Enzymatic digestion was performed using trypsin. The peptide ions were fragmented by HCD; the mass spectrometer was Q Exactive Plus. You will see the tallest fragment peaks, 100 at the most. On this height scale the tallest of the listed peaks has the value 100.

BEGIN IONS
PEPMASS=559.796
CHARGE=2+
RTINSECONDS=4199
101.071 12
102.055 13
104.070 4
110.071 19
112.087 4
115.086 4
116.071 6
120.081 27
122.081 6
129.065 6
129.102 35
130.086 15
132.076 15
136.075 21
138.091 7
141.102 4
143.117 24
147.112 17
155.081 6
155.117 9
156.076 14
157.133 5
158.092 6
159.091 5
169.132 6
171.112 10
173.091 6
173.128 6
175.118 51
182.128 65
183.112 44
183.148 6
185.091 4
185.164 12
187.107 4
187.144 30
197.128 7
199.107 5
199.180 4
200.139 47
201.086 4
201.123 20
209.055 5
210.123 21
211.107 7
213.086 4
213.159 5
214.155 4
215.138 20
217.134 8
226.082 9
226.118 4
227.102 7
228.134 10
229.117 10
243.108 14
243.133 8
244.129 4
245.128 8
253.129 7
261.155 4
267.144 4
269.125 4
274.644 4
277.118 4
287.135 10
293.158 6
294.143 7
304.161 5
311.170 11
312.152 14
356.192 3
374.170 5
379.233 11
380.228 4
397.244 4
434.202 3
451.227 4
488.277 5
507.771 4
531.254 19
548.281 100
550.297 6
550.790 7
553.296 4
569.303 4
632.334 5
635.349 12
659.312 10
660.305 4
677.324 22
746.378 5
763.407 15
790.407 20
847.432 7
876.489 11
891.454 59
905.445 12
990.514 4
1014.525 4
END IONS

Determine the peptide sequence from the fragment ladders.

The precursor has m/z 559.796 and charge 2+, which gives a neutral mass of 1117.577 Da.

y series, read from the C-terminus, beginning at water plus a proton (19.018):
y1 175.118: +156.100 = R
y2 304.161: +129.043 = E
y3 451.227: +147.066 = F
y4 548.281: +97.054 = P
y5 677.324: +129.043 = E
y6 790.407: +113.083 = L/I
y7 891.454: +101.047 = T
y8 990.514: +99.060 = V
The last y ion falls 128.07 short of MH+, which corresponds to Q

With a calculated mass of 1117.577 Da, QVTLEPFER is the matched peptide. Telling L from I takes more than these masses.

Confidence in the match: very strong, 99%
Peaks accounted for: 175.118 (y1); 304.161 (y2); 451.227 (y3); 548.281 (y4); 274.644 (y4²⁺); 677.324 (y5); 790.407 (y6); 891.454 (y7); 990.514 (y8); 228.134 (b2); 158.092 (y1-NH3); 287.135 (y2-NH3); 434.202 (y3-NH3); 531.254 (y4-NH3); 659.312 (y5-H2O); 210.123 (b2-H2O); 211.107 (b2-NH3); 311.170 (b3-H2O); 312.152 (b3-NH3); 553.296 (b5-H2O); 101.071 (a1); 200.139 (a2); 550.790 (precursor-H2O²⁺); 374.170 (EPF internal); 102.055 (E immonium); 112.087 (R-NH3 immonium); 120.081 (F immonium)